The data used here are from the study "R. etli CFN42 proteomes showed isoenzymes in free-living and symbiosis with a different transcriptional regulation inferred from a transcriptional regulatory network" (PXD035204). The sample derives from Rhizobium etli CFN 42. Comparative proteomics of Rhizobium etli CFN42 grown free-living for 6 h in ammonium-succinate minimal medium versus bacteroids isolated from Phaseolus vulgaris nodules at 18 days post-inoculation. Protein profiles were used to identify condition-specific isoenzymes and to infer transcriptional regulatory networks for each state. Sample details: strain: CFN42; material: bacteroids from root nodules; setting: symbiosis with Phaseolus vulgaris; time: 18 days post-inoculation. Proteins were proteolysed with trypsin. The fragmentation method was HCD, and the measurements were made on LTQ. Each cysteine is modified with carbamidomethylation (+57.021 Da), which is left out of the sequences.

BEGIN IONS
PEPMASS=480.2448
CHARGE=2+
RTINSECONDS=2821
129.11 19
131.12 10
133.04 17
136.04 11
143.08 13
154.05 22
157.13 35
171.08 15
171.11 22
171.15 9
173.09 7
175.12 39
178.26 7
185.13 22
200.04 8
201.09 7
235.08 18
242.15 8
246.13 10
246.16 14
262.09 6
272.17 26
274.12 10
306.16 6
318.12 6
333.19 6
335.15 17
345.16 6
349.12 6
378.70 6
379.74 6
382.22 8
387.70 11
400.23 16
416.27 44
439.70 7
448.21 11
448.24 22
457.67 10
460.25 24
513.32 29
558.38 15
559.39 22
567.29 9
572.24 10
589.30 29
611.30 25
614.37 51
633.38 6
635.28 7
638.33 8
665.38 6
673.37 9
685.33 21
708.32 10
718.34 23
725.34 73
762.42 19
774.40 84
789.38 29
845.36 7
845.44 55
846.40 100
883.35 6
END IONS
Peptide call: IGAEEGLDR (99%)
Modifications: none
Chemical formula: C39H66N12O16
Calculated mass: 958.4720 Da
Cleavages seen: 6 of 8
Protein's organism: Rhizobium etli
Fragment assignments: 171.11 [b2] | 175.12 [y1] | 242.15 [b3] | 460.25 [y4] | 589.30 [y5] | 718.34 [y6] | 789.38 [y7] | 846.40 [y8]
Probably mixed in: IACTLQPR [z=2] - 185.13 [b2] | 272.17 [y2] | 345.16 [b3] | 400.23 [y3] | 513.32 [y4] | 614.37 [y5] | 774.40 [y6] | 845.44 [y7]